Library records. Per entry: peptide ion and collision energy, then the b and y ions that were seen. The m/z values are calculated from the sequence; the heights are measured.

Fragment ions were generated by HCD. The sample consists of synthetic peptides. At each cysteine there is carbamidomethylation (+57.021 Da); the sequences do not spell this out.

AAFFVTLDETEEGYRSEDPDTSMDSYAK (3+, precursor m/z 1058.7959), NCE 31
	147.113:100 = y1
	218.150:22 = y2
	290.150:99 = b3
	437.218:36 = b4
	468.245:49 = y4
	583.272:77 = y5
	615.253:33 = y11 2+
	637.334:37 = b6
	865.407:32 = b15 2+
	865.445:7 = b8
	973.444:47 = b17 2+
	994.488:58 = b9
	1079.484:6 = b19 2+
	1090.950:6 = y19 2+
	1114.472:68 = y10
	1136.998:10 = b20 2+
	1155.471:30 = y20 2+
	1212.985:26 = y21 2+
	1269.527:60 = y22 2+
	1296.558:21 = b23 2+
	1320.051:64 = y23 2+
	1358.542:9 = y12
	1443.119:19 = y25 2+

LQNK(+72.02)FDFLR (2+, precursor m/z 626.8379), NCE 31
	175.119:33 = y1
	242.150:49 = b2
	288.203:9 = y2
	349.187:2 = y5 2+
	356.193:6 = b3
	435.271:29 = y3
	449.245:3 = y6 2+
	483.240:1 = b7 2+
	506.267:2 = y7 2+
	550.298:30 = y4
	556.309:7 = b4
	570.296:6 = y8 2+
	697.367:43 = y5
	703.377:1 = b5
	897.483:22 = y6
	1011.526:100 = y7
	1139.584:3 = y8

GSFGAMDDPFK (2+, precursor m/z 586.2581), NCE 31
	145.061:5 = b2
	147.113:100 = y1
	292.129:4 = b3
	294.181:9 = y2
	349.151:7 = b4
	376.668:1 = y6 2+
	391.234:76 = y3
	420.188:3 = b5
	506.261:19 = y4
	621.288:15 = y5
	752.328:30 = y6
	823.365:38 = y7
	880.387:90 = y8
	1027.455:9 = y9